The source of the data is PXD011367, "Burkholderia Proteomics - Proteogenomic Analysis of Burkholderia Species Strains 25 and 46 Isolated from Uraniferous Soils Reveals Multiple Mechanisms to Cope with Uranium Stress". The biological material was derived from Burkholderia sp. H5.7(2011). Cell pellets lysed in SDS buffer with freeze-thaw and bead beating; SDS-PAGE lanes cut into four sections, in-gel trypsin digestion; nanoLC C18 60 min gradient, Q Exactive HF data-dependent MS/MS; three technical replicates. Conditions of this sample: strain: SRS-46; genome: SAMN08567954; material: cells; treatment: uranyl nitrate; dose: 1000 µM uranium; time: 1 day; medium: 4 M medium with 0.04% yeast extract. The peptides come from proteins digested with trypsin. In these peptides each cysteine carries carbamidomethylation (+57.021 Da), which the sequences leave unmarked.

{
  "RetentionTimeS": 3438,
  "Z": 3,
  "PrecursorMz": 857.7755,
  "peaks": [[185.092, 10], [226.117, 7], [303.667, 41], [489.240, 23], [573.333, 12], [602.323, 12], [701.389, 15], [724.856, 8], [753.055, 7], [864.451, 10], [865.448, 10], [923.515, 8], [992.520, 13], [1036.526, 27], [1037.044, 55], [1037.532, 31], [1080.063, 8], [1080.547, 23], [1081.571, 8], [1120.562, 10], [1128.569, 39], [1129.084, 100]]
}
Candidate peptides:
  SDLPSPQEIRDILDQYVIGQER [90%]
Chemical formula: C111H179N31O39 | Precursor mass error: +2.7 ppm | Bond coverage: 9 of 21 | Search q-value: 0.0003 | Residues the ladder does not order: S1-L3, P6-R10, D11-D14, G19-R22
Peak annotations: 489.240 -> y4; 602.323 -> y5; 701.389 -> y6; 724.856 -> y12^2; 864.451 -> y7; 865.448 -> y7+i; 992.520 -> y8; 1036.526 -> y17^2; 1080.063 -> y18^2; 1128.569 -> y19^2